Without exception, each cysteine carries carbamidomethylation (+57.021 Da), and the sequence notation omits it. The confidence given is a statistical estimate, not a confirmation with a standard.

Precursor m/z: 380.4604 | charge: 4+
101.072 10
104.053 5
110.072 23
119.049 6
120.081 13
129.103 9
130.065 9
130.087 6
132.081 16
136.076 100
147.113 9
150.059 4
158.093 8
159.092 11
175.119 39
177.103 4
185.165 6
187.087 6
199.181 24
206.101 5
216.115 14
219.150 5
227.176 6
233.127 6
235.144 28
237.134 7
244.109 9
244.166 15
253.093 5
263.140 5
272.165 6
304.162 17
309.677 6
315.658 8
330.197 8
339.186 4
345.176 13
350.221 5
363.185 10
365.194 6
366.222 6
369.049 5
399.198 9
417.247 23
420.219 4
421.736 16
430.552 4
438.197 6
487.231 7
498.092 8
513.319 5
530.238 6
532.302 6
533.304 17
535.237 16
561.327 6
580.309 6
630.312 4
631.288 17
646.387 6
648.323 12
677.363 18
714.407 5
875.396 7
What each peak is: [(175.119, "y1 +R"), (304.162, "y2 +E"), (417.247, "y3 +L"), (580.309, "y4 +Y"), (677.363, "y5 +P"), (339.186, "y5^2"), (350.221, "b3 +IVH"), (714.407, "b6 +INH"), (421.736, "b7^2 +Q"), (158.093, "y1-17"), (185.165, "a2"), (365.194, "internal HIN"), (101.072, "imm Q"), (110.072, "imm H"), (136.076, "imm Y")]
Sequence: IVHINHQPYLER, probability 0.99
Molecular formula: C69H107N21O18
Precursor mass error: +1.4 ppm
Share of listed intensity explained: 41%
Bond coverage: 7 of 11
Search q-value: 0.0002

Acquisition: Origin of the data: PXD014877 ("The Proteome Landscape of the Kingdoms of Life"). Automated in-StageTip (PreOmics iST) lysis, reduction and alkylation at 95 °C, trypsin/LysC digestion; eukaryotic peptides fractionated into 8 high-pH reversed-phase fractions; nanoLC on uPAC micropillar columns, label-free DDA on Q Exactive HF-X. Experimental condition: organism: Gallus gallus; fraction: high-pH fraction 7. Digestion of the proteins employed trypsin. Fragmentation was done with HCD.